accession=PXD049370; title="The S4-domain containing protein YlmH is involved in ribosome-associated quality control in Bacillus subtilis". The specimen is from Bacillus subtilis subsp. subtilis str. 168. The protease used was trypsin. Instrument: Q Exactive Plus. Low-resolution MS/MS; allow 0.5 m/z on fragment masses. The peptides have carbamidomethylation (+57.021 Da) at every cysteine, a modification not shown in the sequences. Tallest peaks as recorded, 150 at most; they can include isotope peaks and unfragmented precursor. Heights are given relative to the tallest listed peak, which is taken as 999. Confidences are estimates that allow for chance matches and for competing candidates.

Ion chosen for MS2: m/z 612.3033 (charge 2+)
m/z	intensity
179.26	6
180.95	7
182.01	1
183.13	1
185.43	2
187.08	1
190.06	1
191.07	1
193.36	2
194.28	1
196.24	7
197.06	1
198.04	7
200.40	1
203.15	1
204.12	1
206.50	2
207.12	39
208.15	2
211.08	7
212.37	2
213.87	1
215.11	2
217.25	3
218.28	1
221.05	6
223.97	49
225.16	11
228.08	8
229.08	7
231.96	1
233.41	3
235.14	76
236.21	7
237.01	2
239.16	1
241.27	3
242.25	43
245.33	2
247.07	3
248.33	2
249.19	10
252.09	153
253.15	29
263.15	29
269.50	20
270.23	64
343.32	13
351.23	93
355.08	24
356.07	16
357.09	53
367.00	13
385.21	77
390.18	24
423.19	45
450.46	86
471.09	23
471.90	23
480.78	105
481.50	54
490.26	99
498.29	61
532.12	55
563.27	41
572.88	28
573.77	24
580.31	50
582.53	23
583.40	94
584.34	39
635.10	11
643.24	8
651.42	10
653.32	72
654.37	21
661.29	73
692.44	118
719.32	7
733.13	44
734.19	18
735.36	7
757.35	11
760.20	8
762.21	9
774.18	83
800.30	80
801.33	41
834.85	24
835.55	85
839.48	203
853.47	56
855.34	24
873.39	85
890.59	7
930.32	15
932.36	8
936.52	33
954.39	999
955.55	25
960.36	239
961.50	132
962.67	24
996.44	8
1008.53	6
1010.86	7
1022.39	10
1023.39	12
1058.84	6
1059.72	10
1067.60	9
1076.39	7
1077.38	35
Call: [+42.0106]-NIDFEIVGM[+15.9949]K (likely)
Observed mass: 1222.592 Da
Annotated peaks: 242.25 = a2, 252.09 = b2-H2O, 270.23 = b2, 351.23 = y3, 385.21 = b3, 450.46 = y4, 563.27 = y5, 661.29 = b5, 692.44 = y6, 839.48 = y7, 873.39 = b7, 936.52 = y8-H2O, 954.39 = y8, 955.55 = y8 13C